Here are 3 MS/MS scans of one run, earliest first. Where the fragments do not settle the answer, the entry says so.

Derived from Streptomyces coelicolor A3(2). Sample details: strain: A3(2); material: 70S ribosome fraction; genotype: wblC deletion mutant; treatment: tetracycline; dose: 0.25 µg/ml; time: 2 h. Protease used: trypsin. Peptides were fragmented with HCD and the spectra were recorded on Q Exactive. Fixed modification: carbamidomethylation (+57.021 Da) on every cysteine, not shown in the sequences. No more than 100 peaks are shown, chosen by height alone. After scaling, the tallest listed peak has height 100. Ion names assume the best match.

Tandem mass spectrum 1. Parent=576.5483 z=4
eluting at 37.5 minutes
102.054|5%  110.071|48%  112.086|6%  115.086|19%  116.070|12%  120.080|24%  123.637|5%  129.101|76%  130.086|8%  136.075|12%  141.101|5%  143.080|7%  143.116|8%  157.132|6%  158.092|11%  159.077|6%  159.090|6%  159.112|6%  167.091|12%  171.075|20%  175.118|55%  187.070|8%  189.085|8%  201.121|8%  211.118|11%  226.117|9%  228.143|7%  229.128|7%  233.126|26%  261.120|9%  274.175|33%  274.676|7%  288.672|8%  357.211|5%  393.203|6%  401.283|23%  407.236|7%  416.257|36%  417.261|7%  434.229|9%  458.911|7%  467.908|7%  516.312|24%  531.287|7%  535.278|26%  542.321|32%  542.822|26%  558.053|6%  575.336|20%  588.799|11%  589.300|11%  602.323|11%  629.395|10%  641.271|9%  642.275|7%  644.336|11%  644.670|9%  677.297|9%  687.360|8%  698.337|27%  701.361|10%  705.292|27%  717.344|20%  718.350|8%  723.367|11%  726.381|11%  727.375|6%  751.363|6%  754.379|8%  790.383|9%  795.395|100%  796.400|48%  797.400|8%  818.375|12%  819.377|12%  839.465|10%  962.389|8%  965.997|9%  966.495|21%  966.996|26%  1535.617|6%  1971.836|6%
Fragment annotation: 110.07 -> immonium H, 112.09 -> immonium R-NH3, 158.09 -> y1-NH3, 175.12 -> y1, 211.12 -> b2-NH3, 228.14 -> b2, 229.13 -> y2-NH3, 416.26 -> y4, 417.26 -> y4 13C, 467.91 -> b12³⁺, 531.29 -> y5, 588.80 -> b10²⁺, 589.30 -> b10²⁺ 13C, 602.32 -> y6, 701.36 -> b12²⁺, 717.34 -> y7, 718.35 -> y7 13C
Candidate: ARLPHLCGRDPQALDADGIAR selected as M+1 [good, 90%]
Formula: C96H160N34O30S; Monoisotopic mass: 2301.1760 Da; Source protein: Cobalamin biosynthesis protein CobD (cobD, Q9RJ21); Neutral mass: 2302.164 Da (M+1 peak)

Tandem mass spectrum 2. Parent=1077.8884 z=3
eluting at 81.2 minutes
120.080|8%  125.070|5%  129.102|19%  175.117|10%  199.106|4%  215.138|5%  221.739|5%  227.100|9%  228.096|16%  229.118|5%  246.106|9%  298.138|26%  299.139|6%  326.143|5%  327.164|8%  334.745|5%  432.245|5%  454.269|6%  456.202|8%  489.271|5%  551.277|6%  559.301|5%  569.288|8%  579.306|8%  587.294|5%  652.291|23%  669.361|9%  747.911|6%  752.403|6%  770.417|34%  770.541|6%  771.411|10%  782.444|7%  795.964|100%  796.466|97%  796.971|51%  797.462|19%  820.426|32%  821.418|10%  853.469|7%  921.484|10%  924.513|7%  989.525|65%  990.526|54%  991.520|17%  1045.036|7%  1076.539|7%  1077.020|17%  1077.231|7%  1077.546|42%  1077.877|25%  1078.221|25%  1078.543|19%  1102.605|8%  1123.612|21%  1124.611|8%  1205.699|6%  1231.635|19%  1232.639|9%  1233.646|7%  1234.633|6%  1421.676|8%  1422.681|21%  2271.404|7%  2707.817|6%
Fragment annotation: 120.08 -> immonium F, 129.10 -> y1-H2O, 326.14 -> b3-NH3, 454.27 -> y4, 669.36 -> b6, 747.91 -> y15-NH3²⁺, 752.40 -> b7-H2O, 770.42 -> b7, 782.44 -> y7, 853.47 -> y8, 924.51 -> y9, 1123.61 -> y11, 1124.61 -> y11 13C, 1421.68 -> b13, 1422.68 -> b13 13C
Candidate: ARDLVNTPPNDLDPEAFAAVAQAAAKEHGIK selected as M+2 [tentative, 55%]
Neutral mass: 3230.643 Da (M+2 peak)

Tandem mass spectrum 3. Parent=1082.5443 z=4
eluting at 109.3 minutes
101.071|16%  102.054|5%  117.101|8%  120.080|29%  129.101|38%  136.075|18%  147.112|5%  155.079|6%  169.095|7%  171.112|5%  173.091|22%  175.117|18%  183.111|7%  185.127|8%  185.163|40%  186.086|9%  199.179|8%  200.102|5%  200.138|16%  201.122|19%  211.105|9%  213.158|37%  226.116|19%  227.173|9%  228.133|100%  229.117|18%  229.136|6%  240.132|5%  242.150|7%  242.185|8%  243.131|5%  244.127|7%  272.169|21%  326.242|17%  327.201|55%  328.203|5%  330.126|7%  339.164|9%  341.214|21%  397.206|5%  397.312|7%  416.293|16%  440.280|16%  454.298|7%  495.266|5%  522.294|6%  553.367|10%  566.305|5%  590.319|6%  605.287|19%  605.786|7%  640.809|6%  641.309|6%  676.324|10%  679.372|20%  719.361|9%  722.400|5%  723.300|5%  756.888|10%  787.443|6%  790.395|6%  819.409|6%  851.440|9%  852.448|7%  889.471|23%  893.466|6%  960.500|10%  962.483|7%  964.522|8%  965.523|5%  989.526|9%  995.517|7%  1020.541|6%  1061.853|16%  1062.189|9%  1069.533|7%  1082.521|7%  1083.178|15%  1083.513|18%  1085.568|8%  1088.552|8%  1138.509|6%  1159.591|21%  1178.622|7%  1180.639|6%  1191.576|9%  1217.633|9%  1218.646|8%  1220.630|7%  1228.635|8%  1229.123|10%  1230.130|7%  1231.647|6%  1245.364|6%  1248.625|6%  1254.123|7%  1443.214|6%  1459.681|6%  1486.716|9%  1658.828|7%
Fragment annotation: 101.07 -> immonium Q, 102.05 -> immonium E, 120.08 -> immonium F, 136.08 -> immonium Y, 175.12 -> y1, 200.14 -> a2, 211.11 -> b2-NH3, 228.13 -> b2, 229.14 -> b2 13C, 326.24 -> internal VLL, 327.20 -> b3, 328.20 -> b3 13C, 330.13 -> internal VDD, 341.21 -> internal QVL, 416.29 -> y3, 440.28 -> b4, 454.30 -> internal QVLL, 495.27 -> y9²⁺, 553.37 -> b5, 787.44 -> y7, 819.41 -> y22³⁺, 989.53 -> y9, 1085.57 -> y10-NH3, 1217.63 -> y11, 1218.65 -> y11 13C, 1228.64 -> y22²⁺
Candidate: VQVLLVDDLDGGEADETVTFALDGKTYEIDLTTANADKLR selected as M+3 [good, 90%]
Formula: C188H303N47O69; Monoisotopic mass: 4323.1646 Da; Source protein: Lsr2-like protein (SCO3375, Q9X8N1); Neutral mass: 4326.148 Da (M+3 peak)